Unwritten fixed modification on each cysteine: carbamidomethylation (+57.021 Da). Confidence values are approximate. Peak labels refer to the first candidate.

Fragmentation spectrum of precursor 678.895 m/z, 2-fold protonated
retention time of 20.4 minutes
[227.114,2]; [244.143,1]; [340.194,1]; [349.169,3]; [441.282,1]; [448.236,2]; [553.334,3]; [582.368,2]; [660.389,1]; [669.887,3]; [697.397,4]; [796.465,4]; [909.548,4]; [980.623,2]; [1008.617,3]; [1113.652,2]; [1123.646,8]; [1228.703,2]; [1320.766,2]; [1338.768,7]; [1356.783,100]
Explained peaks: 1356.783 (prec), 1123.646 (b10), 909.548 (b8), 796.465 (b7), 697.397 (b6), 1008.617 (b9), 669.887 (prec-H2O++), 553.334 (int. PLKDV), 349.169 (y3), 582.368 (b5), 1113.652 (y10), 227.114 (b2-NH3), 448.236 (y4), 980.623 (a9), 660.389 (y6), 340.194 (b6-H2O++), 244.143 (b2)
Candidate: SRPLKDVLVDSK
Confidence: 0.99
Modifications: none | Elemental formula: C59H105N17O19 | Calculated monoisotopic mass: 1355.7773 Da | Intensity explained: 93% | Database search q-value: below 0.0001 | Observed mass: 1355.775 Da | Order not shown by the fragments: S1-R2, P3-K5, S11-K12

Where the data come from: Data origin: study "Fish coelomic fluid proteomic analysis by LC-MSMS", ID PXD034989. Proteolysis was carried out with trypsin. The mass spectrometer used for acquisition was timsTOF Pro.